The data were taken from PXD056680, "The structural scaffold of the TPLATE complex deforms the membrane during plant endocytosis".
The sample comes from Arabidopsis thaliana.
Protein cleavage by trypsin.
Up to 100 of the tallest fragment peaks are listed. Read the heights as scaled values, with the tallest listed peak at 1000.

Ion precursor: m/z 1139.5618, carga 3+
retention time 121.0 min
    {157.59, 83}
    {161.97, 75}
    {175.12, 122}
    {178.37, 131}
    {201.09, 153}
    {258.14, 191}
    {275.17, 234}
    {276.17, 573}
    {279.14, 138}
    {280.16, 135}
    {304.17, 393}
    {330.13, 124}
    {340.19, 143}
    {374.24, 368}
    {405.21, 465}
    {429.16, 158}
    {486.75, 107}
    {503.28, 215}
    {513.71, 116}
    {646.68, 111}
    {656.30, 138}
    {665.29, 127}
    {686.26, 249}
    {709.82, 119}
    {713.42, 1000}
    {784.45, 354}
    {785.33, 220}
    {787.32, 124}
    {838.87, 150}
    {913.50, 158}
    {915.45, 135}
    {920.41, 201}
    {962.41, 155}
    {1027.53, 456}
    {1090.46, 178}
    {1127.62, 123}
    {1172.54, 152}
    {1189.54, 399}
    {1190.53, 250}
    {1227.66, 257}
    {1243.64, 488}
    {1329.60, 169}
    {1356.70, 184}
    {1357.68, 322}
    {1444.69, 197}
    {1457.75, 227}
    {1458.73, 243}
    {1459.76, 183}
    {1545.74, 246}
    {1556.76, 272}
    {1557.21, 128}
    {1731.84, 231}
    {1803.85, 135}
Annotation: 275.17 (y2 +QK) | 374.24 (y3 +V) | 503.28 (y4 +E) | 713.42 (y6 +PI) | 784.45 (y7 +A) | 913.50 (y8 +E) | 1027.53 (y9 +N) | 1227.66 (y11 +TV) | 1356.70 (y12 +E) | 1457.75 (y13 +T) | 304.17 (b2 +(cam)-VF) | 405.21 (b3 +T) | 962.41 (b8) | 1090.46 (b9 +Q) | 1189.54 (b10 +V) | 258.14 (y2-NH3) | 1329.60 (b12-H2O) | 276.17 (a2) | 201.09 (int. AE) | 330.13 (int. AEE) | 340.19 (int. PIE) | 429.16 (int. PSED) | 686.26 (int. PSEDEQ)
Suggested sequence: (cam)-VFTPSEDEQVSAAEEALVTETVNEAPIEVQK
Confidence: 70%
Other contenders: nothing close